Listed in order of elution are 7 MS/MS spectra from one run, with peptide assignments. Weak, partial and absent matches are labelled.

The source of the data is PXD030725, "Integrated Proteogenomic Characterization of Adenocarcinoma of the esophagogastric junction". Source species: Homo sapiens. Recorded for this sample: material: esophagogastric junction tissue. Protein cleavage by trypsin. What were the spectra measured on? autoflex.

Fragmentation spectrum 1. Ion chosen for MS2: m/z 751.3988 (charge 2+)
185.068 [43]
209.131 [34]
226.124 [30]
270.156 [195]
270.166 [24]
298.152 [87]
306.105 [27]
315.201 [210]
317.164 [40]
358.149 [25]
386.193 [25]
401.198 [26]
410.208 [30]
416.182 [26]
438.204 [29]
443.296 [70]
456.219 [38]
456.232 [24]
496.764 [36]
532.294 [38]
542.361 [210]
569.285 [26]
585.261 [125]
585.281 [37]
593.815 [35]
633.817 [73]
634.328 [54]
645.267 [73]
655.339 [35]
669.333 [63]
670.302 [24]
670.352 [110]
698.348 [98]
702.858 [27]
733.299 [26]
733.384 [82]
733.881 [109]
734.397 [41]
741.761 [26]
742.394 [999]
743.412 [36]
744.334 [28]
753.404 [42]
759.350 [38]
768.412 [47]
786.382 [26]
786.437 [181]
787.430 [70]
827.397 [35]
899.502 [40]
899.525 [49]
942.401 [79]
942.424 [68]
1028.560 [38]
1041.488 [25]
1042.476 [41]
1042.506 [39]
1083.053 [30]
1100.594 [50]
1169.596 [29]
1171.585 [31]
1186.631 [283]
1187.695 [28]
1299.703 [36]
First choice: W[+15.9949]LSAEIEDVKPAK [highly likely]
Identified fragments:
ion	m/z
y(3)	315.201
y(4)	443.296
y(5)	542.361
y(7)	786.437
y(8)	899.525
y(9)	1028.560
y(11)	1186.631
y(11) 2+	593.815
y(12)	1299.703
y(7)-H2O	768.412
b(2)-H2O	298.152
b(4)-H2O	456.219
b(5)-H2O	585.261
b(6)-H2O	698.348
b(7)-H2O	827.397
b(8)-H2O	942.424
b(9)-H2O	1041.488
b(10)-H2O	1169.596
b(11)-H2O 2+	633.817
b(12)-H2O 2+	669.333
precursor-H2O 2+	742.394

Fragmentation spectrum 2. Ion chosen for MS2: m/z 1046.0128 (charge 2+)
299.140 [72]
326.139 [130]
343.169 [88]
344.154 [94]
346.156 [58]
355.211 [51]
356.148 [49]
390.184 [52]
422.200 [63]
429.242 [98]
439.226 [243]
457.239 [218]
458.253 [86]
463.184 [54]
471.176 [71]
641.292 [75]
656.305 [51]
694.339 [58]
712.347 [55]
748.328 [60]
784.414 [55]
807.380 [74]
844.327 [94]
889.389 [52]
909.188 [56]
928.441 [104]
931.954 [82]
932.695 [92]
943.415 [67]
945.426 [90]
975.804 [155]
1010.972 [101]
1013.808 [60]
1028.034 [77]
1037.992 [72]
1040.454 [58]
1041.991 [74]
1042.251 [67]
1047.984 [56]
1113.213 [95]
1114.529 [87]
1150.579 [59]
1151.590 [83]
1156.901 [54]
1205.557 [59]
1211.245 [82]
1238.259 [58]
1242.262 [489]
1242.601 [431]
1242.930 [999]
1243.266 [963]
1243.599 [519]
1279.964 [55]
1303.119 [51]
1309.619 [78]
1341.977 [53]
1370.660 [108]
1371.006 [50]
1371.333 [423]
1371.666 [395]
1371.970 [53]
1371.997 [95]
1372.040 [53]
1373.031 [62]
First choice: EKPSGNVHQTFTASVLGMTS [about even]
Identified fragments:
ion	m/z
y(7)	694.339
y(11)	1114.529
y(12)	1242.601
b(12)-NH3	1309.619
y(12) iso1	1243.599

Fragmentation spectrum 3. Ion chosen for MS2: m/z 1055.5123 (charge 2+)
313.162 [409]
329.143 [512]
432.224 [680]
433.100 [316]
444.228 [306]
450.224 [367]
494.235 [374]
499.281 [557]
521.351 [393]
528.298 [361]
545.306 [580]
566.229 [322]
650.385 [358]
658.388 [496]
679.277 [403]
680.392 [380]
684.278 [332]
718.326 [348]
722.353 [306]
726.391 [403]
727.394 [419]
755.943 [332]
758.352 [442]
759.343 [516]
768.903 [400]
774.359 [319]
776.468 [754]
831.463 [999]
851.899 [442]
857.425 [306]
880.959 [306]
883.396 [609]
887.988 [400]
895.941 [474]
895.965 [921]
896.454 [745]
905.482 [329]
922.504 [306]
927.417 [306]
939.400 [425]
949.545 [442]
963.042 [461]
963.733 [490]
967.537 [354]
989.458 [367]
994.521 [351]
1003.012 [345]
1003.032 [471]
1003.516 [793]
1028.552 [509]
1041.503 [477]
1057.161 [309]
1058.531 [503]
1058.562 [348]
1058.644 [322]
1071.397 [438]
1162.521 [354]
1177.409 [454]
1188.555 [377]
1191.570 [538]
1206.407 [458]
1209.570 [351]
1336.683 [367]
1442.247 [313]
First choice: HTLDQYVESDYTLLYLH [more likely than not]
Identified fragments:
ion	m/z
y(3)	432.224
y(4)	545.306
y(5)	658.388
y(7)	922.504
b(6)	758.352
b(7)	857.425
b(13)-H2O 2+	774.359

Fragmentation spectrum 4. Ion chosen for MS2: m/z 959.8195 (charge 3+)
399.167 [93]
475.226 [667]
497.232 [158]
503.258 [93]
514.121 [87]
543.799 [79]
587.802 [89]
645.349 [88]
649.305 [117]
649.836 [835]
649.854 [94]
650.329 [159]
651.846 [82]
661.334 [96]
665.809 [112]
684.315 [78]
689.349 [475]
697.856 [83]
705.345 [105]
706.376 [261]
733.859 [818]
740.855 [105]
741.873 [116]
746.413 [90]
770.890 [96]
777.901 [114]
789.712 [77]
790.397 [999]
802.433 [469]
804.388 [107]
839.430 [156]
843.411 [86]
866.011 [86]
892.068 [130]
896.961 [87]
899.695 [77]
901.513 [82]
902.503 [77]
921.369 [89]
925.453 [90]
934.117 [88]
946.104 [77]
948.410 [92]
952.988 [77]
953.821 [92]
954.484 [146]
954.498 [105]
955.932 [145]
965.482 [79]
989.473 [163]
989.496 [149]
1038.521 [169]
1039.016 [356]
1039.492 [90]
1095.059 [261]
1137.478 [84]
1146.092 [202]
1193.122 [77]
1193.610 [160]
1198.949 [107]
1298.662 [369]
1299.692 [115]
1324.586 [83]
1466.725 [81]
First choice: none found

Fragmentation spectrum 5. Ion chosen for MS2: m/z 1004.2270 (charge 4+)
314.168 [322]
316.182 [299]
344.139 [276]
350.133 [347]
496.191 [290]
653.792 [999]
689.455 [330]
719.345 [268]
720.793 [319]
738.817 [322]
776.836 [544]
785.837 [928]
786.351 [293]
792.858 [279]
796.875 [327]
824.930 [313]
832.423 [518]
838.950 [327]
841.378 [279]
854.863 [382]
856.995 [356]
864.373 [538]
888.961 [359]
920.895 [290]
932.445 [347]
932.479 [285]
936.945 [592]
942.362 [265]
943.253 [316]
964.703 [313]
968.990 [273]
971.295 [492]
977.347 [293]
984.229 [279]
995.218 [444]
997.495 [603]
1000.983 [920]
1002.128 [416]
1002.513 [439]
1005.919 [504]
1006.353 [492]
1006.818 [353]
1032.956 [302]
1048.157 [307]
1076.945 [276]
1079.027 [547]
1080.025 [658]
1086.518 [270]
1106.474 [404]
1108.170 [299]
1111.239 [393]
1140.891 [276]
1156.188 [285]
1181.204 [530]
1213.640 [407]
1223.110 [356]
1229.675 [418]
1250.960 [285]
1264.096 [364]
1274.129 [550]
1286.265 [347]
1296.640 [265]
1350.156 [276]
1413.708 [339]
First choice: ASLYLSTHN[+0.9840]GNM[+15.9949]YTSSLYGC[+57.0215]LASLLSHHSAQELAGSR [less likely] / ASLYLSTHNGNM[+15.9949]YTSSLYGC[+57.0215]LASLLSHHSAQELAGSR via the M+1 peak [less likely]
Either deamidation, or the instrument picked a heavier isotope.
Identified fragments (top candidate):
ion	m/z
y(16) 2+	832.423
y(17) 2+	888.961
y(18) 2+	968.990
y(19) 2+	997.495
y(20) 2+	1079.027
y(32) 3+	1156.188
y(35) 4+	964.703
b(12) 2+	653.792
b(14) 2+	785.837
y(24)-H2O 2+	1264.096
b(14)-H2O 2+	776.836
b(16)-NH3 2+	864.373
b(17)-NH3 2+	920.895
internal-ELA	314.168

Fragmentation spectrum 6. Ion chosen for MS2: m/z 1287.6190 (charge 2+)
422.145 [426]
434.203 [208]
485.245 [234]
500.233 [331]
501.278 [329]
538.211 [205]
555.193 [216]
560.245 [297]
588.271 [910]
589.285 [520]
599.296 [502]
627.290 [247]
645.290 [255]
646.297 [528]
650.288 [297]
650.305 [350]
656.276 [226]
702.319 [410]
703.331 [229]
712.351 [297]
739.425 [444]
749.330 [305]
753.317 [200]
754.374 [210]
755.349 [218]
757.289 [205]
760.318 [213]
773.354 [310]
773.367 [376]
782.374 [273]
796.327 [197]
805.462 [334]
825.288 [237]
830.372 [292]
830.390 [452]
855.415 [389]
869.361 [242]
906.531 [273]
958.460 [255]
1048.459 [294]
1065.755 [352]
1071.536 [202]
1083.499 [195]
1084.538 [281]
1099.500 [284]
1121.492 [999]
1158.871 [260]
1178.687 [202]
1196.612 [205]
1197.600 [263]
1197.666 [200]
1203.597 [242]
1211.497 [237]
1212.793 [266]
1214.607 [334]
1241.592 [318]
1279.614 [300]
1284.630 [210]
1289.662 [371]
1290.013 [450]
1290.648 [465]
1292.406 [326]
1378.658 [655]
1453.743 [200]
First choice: ELEQVC[+57.0215]NPIISGLYQGAGGPGPGGFG [highly likely]
Identified fragments:
ion	m/z
y(5)	434.203
y(7)	588.271
y(8)	645.290
y(9)	702.319
y(10)	773.354
y(11)	830.372
y(13)	1121.492
y(16)	1378.658
b(4)	500.233
b(5)	599.296
b(9)	1083.499
b(10)	1196.612
b(13)	1453.743

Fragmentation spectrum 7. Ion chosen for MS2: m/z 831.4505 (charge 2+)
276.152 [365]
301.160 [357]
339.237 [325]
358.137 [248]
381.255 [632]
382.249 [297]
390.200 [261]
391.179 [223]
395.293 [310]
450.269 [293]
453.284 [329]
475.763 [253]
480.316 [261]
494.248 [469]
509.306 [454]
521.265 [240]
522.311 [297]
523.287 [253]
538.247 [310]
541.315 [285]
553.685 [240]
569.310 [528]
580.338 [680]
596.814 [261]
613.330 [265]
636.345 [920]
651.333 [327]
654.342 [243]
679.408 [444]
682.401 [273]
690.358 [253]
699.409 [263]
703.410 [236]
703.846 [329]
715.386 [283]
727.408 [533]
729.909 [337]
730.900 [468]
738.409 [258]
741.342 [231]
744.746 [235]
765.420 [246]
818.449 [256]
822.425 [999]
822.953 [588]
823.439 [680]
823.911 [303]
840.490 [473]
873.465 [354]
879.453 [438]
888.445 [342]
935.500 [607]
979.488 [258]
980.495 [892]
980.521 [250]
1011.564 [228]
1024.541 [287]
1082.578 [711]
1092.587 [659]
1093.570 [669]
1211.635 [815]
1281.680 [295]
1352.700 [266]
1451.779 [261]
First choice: PLVAAQFLWNALYR [almost certain]
Identified fragments:
ion	m/z
y(4)	522.311
y(5)	636.345
y(6)	822.425
y(7)	935.500
y(8)	1082.578
y(10)	1281.680
y(11)	1352.700
y(12)	1451.779
b(4)	381.255
b(6)	580.338
b(7)	727.408
b(8)	840.490
b(11)	1211.635
precursor-NH3 2+	822.953